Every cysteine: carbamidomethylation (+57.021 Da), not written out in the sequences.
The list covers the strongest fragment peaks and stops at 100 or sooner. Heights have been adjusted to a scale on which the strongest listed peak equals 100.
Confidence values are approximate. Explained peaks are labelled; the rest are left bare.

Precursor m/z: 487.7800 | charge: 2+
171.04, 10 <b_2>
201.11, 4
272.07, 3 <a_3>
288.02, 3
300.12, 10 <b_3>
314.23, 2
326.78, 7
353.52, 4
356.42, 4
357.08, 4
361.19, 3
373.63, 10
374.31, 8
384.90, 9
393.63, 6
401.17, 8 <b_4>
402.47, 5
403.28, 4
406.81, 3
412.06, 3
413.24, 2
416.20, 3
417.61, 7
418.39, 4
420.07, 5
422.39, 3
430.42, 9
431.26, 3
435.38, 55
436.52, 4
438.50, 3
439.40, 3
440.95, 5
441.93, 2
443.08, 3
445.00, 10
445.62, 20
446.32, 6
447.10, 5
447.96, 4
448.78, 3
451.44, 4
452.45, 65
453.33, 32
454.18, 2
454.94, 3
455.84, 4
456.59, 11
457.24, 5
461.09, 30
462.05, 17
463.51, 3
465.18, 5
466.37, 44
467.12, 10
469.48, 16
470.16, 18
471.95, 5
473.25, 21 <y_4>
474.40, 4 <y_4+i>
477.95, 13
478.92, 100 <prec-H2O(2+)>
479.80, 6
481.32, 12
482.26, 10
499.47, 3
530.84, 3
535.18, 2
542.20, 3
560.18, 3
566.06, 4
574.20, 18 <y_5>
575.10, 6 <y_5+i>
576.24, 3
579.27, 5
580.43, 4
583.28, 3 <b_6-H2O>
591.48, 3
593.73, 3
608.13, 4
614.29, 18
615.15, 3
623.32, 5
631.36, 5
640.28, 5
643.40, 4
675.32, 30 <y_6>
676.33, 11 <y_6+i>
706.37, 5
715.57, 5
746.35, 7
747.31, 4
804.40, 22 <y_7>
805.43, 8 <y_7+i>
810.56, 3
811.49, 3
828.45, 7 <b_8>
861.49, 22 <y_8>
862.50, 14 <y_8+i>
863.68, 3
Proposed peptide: IGETTVQVK - 0.99
Mods: none | Theoretical neutral mass: 973.5444 Da | Precursor mass error: +1.1 ppm | Explained intensity: 31% | Backbone bonds with an ion: 6 of 8 | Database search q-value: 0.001 | Order taken from the database: V6-V8

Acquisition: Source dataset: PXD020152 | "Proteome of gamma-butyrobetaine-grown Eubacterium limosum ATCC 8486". Species of origin: Eubacterium limosum. Experimental condition: strain: ATCC 8486; genome: CP019962.1; material: cells; treatment: gamma-butyrobetaine as growth substrate; dose: 50 mM; medium: defined anaerobic low salt medium. Proteins were proteolysed with trypsin. The peptides were measured on Orbitrap Fusion. Fragment m/z values are accurate only to about 0.5.